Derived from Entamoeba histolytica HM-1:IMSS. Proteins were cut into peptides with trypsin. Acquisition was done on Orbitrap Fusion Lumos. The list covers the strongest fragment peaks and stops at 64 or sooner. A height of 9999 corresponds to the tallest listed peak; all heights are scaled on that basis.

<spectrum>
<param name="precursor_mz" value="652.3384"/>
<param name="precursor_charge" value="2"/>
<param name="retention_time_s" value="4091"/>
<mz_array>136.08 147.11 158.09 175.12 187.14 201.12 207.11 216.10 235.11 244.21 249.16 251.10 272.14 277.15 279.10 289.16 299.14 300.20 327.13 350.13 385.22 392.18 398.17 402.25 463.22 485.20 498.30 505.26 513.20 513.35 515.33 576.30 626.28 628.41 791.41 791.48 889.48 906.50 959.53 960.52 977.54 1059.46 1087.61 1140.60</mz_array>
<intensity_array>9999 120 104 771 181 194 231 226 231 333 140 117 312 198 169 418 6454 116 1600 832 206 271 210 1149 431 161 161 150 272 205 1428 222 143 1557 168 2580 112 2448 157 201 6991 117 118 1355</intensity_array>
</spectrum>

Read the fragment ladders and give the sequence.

Precursor (2+) at m/z 652.3384: neutral mass 1302.662 Da.

y series from the C-terminal end, starting value H2O + H+ (19.018):
y1 175.12: +156.10 = R
y2 289.16: +114.04 = N
y3 402.25: +113.09 = L/I
y4 515.33: +113.08 = L/I
y5 628.41: +113.08 = L/I
y6 791.48: +163.07 = Y
y7 906.50: +115.02 = D
y8 977.54: +71.04 = A
y9 1140.60: +163.06 = Y
The whole peptide (MH+) lies 163.07 above the last y ion, matching Y

b series read N-terminus first; origin at a proton (1.007):
b2 327.13: +326.12 = possibly Y + Y
b3 398.17: +71.04 = A
b4 513.20: +115.03 = D

We match the spectrum to YYADYLILNR, calculated mass 1302.661 Da. These steps cannot tell L from I.

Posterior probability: 99%
Peak labels:
175.12  y_1+
289.16  y_2+
402.25  y_3+
515.33  y_4+
628.41  y_5+
791.48  y_6+
906.50  y_7+
977.54  y_8+
1140.60  y_9+
327.13  b_2+
398.17  b_3+
513.20  b_4+
158.09  y_1-NH3+
272.14  y_2-NH3+
385.22  y_3-NH3+
498.30  y_4-NH3+
889.48  y_7-NH3+
959.53  y_8-H2O+
960.52  y_8-NH3+
299.14  a_2+
485.20  a_4+
207.11  YA-CO internal
235.11  YA internal
249.16  YL-CO internal
251.10  DY-CO internal
277.15  YL internal
279.10  DY internal
350.13  YAD internal
392.18  DYL internal
463.22  ADYL internal
505.26  DYLI internal
136.08  Imm-Y